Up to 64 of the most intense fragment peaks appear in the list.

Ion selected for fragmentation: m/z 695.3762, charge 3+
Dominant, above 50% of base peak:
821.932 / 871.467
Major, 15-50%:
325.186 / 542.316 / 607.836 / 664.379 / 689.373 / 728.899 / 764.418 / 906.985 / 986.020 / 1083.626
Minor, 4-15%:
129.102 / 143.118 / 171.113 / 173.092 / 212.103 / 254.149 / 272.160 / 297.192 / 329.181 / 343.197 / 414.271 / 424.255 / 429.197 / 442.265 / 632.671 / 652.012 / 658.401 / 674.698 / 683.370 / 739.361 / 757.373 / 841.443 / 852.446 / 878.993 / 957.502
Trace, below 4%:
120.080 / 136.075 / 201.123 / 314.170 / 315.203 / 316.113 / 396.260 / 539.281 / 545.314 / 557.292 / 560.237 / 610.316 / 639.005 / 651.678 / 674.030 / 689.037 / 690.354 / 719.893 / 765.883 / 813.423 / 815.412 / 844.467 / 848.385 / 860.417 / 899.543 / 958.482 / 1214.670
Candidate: LGTAVDAELMPSGAILQNKR
Confidence: 99%
Not ruled out: none close
Formula: C89H154N26O29S
Measured neutral mass: 2083.107 Da
Fragment annotation: 143.118 = a(2), 171.113 = b(2), 173.092 = int TA, 254.149 = b(3)-H2O, 272.160 = b(3), 314.170 = int AEL, 315.203 = a(4), 316.113 = int DAE, 325.186 = b(4)-H2O, 329.181 = int GTAV, 343.197 = b(4), 414.271 = a(5), 424.255 = b(5)-H2O, 429.197 = int DAEL, 442.265 = b(5), 539.281 = b(6)-H2O, 542.316 = y(10)²⁺, 545.314 = y(4), 557.292 = b(6), 607.836 = y(11)²⁺, 610.316 = b(7)-H2O, 658.401 = y(5), 664.379 = y(12)²⁺, 689.373 = parent-H2O³⁺, 719.893 = y(13)-H2O²⁺, 728.899 = y(13)²⁺, 739.361 = b(8)-H2O, 757.373 = b(8), 764.418 = y(14)²⁺, 813.423 = y(15)-NH3²⁺, 821.932 = y(15)²⁺, 852.446 = b(9)-H2O, 871.467 = y(16)²⁺, 899.543 = y(8), 906.985 = y(17)²⁺, 957.502 = y(18)²⁺, 986.020 = y(19)²⁺, 1083.626 = y(10), 1214.670 = y(11)

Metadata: Conditions of this sample: run type: standard. Fragmentation | HCD. Sample: chemically synthesised peptides.